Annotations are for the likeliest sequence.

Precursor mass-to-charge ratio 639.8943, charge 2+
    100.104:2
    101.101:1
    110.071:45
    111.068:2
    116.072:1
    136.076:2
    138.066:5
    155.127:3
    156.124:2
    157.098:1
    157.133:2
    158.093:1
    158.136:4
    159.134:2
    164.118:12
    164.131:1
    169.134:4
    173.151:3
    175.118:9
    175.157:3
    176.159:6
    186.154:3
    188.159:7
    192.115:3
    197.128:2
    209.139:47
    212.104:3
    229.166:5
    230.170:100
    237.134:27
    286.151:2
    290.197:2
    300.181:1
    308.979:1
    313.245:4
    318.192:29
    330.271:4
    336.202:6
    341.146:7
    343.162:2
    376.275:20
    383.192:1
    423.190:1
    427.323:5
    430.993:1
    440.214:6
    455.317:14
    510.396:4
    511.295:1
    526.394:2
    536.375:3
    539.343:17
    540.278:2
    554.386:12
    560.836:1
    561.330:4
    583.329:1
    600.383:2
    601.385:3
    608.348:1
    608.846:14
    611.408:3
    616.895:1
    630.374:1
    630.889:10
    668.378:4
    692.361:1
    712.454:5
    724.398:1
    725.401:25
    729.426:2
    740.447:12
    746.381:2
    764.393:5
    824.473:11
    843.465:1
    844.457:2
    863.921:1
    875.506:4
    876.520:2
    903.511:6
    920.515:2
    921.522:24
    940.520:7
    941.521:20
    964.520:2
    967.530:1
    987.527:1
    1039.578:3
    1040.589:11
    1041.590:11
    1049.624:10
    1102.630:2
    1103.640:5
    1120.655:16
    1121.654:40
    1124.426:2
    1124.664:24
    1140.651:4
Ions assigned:
376.275  y(1)
539.343  y(2)
668.378  y(3)
725.401  y(4)
824.473  y(5)
921.522  y(6)
455.317  b(2)
554.386  b(3)
611.408  b(4)
740.447  b(5)
903.511  b(6)
536.375  b(3)-18
330.271  a(1)
427.323  a(2)
526.394  a(3)
712.454  a(5)
630.889  parent-18^2
383.192  internal PVGE
136.076  imm Y
230.170  cleaved tag
Rank 1: K(+229.16)PVGEYK(+229.16)
Chance of being right: 0.85
Other contenders: none
Calculated monoisotopic mass: 1277.7749 Da
Matched intensity: 37%
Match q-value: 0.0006
Observed mass: 1277.774 Da

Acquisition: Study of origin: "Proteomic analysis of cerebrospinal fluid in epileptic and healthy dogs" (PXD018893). Taxon: Canis lupus familiaris. Cerebrospinal fluid proteomes of healthy dogs, dogs with idiopathic epilepsy with or without antiepileptic medication, and dogs with seizures due to structural brain abnormalities were compared. Individual samples were TMT-labelled and multiplexed with a pooled internal standard. CSF proteins (35 µg) reduced, alkylated, acetone-precipitated, trypsin-digested, TMT sixplex labelled with pooled internal standard; nanoLC on 50 cm PepMap C18, 120 min gradient, Q Exactive Plus positive mode DDA Top8 with HCD. Recorded for this sample: material: cerebrospinal fluid. enzyme=trypsin. MS instrument: Q Exactive Plus.